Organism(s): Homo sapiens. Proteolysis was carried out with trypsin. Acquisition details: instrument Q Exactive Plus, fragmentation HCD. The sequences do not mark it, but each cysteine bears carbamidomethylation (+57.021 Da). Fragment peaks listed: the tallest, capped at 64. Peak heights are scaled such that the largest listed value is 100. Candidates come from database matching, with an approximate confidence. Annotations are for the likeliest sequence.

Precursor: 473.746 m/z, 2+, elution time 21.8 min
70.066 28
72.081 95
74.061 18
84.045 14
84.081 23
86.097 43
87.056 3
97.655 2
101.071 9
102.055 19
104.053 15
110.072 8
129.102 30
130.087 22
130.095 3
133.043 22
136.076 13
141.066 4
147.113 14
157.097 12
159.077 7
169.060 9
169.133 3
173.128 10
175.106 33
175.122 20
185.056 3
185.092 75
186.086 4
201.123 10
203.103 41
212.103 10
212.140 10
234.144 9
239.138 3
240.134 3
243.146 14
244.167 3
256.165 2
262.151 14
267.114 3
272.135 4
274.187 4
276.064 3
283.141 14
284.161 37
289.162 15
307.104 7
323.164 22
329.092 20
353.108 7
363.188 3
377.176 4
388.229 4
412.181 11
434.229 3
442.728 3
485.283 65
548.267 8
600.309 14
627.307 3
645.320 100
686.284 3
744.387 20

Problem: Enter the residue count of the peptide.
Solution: 9 amino acid residues.

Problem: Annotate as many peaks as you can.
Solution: 147.113 -> y1 | 234.144 -> y2 | 363.188 -> y3 | 434.229 -> y4 | 548.267 -> y5 | 645.320 -> y6 | 323.164 -> y6++ | 744.387 -> y7 | 203.103 -> b2 | 129.102 -> y1-H2O | 130.087 -> y1-NH3 | 627.307 -> y6-H2O | 185.092 -> b2-H2O | 284.161 -> b3-H2O | 74.061 -> a1 | 175.106 -> a2 | 173.128 -> int(TV-CO) | 186.086 -> int(NA) | 201.123 -> int(TV) | 212.103 -> int(PN) | 283.141 -> int(PNA) | 412.181 -> int(PNAE) | 70.066 -> immonium P | 72.081 -> immonium V | 84.045 -> immonium E-H2O | 84.081 -> immonium K-NH3 | 87.056 -> immonium N | 102.055 -> immonium E

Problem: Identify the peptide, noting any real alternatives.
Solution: TTVPNAESK
P(correct): 99%

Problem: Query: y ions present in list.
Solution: y1, y2, y3, y4, y5, y6 and y7.

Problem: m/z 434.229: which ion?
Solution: The ion y4 accounts for m/z 434.229: the last 4 residues (AESK), charge 1+.

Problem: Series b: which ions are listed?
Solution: b2.

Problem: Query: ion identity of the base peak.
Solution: m/z 645.320 = y6; the last 6 residues (PNAESK), charge 1+.